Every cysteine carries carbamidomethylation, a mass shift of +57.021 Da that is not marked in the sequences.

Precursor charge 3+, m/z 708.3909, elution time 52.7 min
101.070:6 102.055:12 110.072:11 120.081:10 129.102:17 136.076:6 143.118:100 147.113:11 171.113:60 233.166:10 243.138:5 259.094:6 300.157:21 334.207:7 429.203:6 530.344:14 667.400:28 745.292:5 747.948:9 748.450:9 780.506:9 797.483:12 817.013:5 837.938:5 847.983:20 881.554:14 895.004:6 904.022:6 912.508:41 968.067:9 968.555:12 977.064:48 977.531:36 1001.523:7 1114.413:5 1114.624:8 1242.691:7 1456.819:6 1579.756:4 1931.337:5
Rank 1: GLEETVSRELQTLHNLRK
Match confidence: 90%
PTMs: none
Monoisotopic mass: 2122.1495 Da
Share of listed intensity explained: 58%
Bonds covered: 6 of 17
Organism: Homo sapiens
Precursor neutral mass: 2122.151 Da
Residues the ladder does not order: G1-L2, T5-L13, N15-R17
Peak assignments:
| m/z | ion |
|---|---|
| 143.118 | a(2) |
| 171.113 | b(2) |
| 912.508 | y(15)++ |
| 667.400 | y(5) |
| 300.157 | b(3) |
| 847.983 | y(14)++ |
| 129.102 | y(1)-H2O |
| 530.344 | y(4) |
| 102.055 | E immonium |
| 147.113 | y(1) |
| 110.072 | H immonium |
| 334.207 | y(5)++ |
| 259.094 | internal EE |
| 429.203 | b(4) |
| 101.070 | Q immonium |

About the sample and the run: The specimen is from Homo sapiens. Cleaved with trypsin. The spectra were recorded with HCD fragmentation.